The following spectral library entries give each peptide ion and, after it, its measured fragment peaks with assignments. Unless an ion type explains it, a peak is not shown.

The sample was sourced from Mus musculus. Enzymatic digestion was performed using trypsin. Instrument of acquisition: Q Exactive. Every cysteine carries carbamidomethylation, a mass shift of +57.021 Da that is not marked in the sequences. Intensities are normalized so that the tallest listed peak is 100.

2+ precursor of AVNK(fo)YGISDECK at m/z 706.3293
143.118	45	a2
171.113	12	b2
201.124	7	int IS
271.140	48	int NK(fo)
285.155	8	b3
307.144	44	y2
436.185	10	y3
441.246	13	b4
551.213	11	y4
638.244	65	y5
808.351	100	y7
971.410	76	y8
1127.503	24	y9
1241.544	13	y10
Confidence: 90%

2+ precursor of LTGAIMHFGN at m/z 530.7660
133.061	14	y1
159.077	17	int TG
187.144	93	a2
197.129	20	b2-H2O
215.139	34	b2
230.114	20	int TGA
241.112	12	int MH-CO
242.150	18	int GAI
254.150	35	b3-H2O
257.140	22	int HF-CO
269.107	63	int MH
285.135	57	int HF
315.203	15	a4
337.151	18	y3
343.198	15	b4
382.191	24	int IMH
416.175	32	int MHF
457.181	21	y4-NH3
474.210	100	y4
588.222	12	y5-NH3
605.250	55	y5
718.334	28	y6
789.372	15	y7
829.368	15	y8-NH3
846.393	72	y8
947.440	33	y9
Confidence: 99%

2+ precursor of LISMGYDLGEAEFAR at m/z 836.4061
136.075	7	immonium Y
191.084	5	int SM-CO
199.180	100	a2
219.079	5	int SM
227.175	66	b2
276.101	9	int SMG
296.196	10	b3-H2O
314.206	10	b3
593.304	21	y5
779.366	52	y7
892.452	42	y8
1007.471	45	y9
1170.543	22	y10
1227.560	68	y11
1358.609	8	y12
1445.629	50	y13
Confidence: 99%